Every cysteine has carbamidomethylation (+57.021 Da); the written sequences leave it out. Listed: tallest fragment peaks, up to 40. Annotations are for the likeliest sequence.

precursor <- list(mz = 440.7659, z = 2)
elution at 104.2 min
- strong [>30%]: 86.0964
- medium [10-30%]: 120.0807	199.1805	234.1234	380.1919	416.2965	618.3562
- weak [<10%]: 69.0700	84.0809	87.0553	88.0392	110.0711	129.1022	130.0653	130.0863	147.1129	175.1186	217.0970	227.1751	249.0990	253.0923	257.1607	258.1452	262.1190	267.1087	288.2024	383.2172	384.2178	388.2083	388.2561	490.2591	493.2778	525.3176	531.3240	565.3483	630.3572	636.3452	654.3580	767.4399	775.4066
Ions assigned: 147.1129 is y1; 388.2561 is y3; 525.3176 is y4; 654.3580 is y5; 767.4399 is y6; 227.1751 is b2; 493.2778 is b4; 129.1022 is y1-H2O; 130.0863 is y1-NH3; 257.1607 is y2-H2O; 258.1452 is y2-NH3; 636.3452 is y5-H2O; 199.1805 is a2; 249.0990 is internal EH-H2O; 267.1087 is internal EH; 380.1919 is internal LEH; 84.0809 is immonium K-NH3; 86.0964 is immonium L/I; 110.0711 is immonium H
Candidate: ILEHIQK 0.70 / LLEHIQK 0.25
Precursor neutral mass: 879.517 Da

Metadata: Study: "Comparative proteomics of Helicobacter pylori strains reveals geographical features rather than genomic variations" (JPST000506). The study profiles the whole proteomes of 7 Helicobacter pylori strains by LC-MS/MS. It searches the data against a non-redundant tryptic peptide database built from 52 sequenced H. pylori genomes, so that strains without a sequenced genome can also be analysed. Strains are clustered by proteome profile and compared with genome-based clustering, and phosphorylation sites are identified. Sample conditions: organism: Helicobacter pylori. The proteins had been digested by trypsin.